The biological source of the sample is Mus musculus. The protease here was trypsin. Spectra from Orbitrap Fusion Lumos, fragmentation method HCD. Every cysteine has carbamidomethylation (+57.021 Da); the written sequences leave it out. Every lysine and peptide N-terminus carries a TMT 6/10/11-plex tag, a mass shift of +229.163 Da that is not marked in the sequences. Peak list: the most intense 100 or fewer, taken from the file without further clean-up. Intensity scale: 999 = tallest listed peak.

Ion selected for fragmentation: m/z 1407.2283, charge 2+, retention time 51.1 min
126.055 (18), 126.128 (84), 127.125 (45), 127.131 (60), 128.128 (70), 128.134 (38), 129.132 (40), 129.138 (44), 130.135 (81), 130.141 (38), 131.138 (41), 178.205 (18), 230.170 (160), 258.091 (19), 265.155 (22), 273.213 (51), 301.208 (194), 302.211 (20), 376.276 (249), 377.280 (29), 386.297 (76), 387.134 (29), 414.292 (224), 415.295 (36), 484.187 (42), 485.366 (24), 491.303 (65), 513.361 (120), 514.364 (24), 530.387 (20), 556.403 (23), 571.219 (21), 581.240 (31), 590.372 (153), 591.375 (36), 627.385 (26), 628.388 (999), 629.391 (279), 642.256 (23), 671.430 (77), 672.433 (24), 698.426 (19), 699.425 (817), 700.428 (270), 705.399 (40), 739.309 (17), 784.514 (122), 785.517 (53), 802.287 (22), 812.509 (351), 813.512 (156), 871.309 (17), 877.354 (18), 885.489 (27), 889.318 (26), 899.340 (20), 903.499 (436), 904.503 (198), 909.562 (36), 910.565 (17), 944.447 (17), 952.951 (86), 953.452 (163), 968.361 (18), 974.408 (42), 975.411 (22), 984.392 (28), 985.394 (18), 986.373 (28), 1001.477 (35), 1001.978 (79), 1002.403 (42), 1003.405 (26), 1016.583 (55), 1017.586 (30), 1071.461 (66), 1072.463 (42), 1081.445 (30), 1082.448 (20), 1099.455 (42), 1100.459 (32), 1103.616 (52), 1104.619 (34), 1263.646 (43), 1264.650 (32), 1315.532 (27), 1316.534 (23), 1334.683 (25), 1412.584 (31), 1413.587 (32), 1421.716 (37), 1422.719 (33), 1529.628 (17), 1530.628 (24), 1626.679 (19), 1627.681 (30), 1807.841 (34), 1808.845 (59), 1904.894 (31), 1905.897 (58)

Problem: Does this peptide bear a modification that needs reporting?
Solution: No, there is none to report.

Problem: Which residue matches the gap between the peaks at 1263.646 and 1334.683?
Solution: With a residue mass of 71.037, alanine (A) matches the gap of 71.037.

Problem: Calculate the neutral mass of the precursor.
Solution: That works out to 2812.442 Da: (m/z − 1.00728) × 2.

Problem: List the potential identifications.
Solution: AIVDALPPPCESACSLPTDVDK
P(correct): 0.99

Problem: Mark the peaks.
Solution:
* 126.128 = reporter ion
* 127.125 = reporter ion
* 127.131 = reporter ion
* 128.128 = reporter ion
* 128.134 = reporter ion
* 129.132 = reporter ion
* 129.138 = reporter ion
* 130.135 = reporter ion
* 130.141 = reporter ion
* 131.138 = reporter ion
* 230.170 = whole tag
* 258.091 = internal PC
* 273.213 = a1
* 301.208 = b1
* 302.211 = b1 M+1
* 376.276 = y1
* 377.280 = y1 M+1
* 386.297 = a2
* 387.134 = internal PCE
* 414.292 = b2
* 415.295 = b2 M+1
* 484.187 = internal PPCE
* 485.366 = a3
* 491.303 = y2
* 513.361 = b3
* 514.364 = b3 M+1
* 571.219 = internal PPCES
* 581.240 = internal PPPCE
* 590.372 = y3
* 591.375 = y3 M+1
* 628.388 = b4
* 629.391 = b4 M+1
* 642.256 = internal PPCESA
* 671.430 = a5
* 672.433 = a5 M+1
* 699.425 = b5
* 700.428 = b5 M+1
* 705.399 = y4
* 784.514 = a6
* 785.517 = a6 M+1
* 812.509 = b6
* 813.512 = b6 M+1
* 885.489 = y6-H2O
* 903.499 = y6
* 904.503 = y6 M+1
* 909.562 = b7
* 910.565 = b7 M+1
* 944.447 = y15-NH3 2+
* 952.951 = y15 2+
* 953.452 = y15 2+ M+1
* 1001.477 = y16 2+
* 1001.978 = y16 2+ M+1
* 1016.583 = y7
* 1017.586 = y7 M+1
* 1103.616 = y8
* 1104.619 = y8 M+1
* 1263.646 = y9
* 1264.650 = y9 M+1
* 1334.683 = y10
* 1421.716 = y11
* 1422.719 = y11 M+1
* 1807.841 = y14
* 1808.845 = y14 M+1
* 1904.894 = y15
* 1905.897 = y15 M+1

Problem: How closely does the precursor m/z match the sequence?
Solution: m/z calculated: 1407.2269. Resulting error: +1.0 ppm.

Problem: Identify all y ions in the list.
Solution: y1, y2, y3, y4, y6, y7, y8, y9, y10, y11, y14, y15 and y16.

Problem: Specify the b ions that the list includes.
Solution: b1, b2, b3, b4, b5, b6 and b7.

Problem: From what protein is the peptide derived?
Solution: Inorganic pyrophosphatase (Ppa1, Q9D819), residues 261 to 282.